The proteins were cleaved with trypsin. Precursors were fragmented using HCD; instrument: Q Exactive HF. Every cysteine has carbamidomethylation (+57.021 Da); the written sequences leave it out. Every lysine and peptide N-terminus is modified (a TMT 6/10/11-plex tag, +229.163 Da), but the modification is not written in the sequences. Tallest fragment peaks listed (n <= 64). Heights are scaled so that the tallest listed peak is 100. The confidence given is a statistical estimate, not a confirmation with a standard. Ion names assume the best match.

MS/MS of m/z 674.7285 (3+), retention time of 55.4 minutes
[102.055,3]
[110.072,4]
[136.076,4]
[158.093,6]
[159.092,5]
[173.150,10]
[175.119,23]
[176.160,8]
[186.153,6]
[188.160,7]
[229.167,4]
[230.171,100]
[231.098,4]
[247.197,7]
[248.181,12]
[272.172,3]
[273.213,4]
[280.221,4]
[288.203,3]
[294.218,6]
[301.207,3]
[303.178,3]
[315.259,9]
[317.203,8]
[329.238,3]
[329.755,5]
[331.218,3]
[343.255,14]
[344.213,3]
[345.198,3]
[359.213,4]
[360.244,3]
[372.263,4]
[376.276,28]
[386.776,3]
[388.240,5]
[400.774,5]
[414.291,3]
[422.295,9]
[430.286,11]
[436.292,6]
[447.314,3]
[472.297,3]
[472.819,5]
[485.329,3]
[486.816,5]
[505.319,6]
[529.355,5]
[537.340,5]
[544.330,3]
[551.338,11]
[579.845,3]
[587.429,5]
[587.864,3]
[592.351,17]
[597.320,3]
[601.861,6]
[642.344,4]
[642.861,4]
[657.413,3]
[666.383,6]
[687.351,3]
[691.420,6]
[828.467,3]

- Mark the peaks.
  230.17	intact tag
376.28	y1
592.35	y3
551.34	b7++
601.86	b8++
294.22	b1++
436.29	b5++
666.38	b9++
691.42	y4
505.32	y2
486.82	b6++
400.77	b4++
587.43	b1
372.26	b3++
102.06	immonium E

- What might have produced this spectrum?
  1) KVGGATETEVSEK, probability 99%

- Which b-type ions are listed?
  b1, b3, b4, b5, b6, b7, b8 and b9.

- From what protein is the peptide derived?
  Heat shock protein 60 (EMIHUDRAFT_459873, R1D6F2), residues 400 to 412.

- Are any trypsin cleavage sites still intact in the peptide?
  1: after K1.

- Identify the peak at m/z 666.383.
  m/z 666.383 corresponds to b9++, i.e. the first 9 residues (KVGGATETE), charge 2+.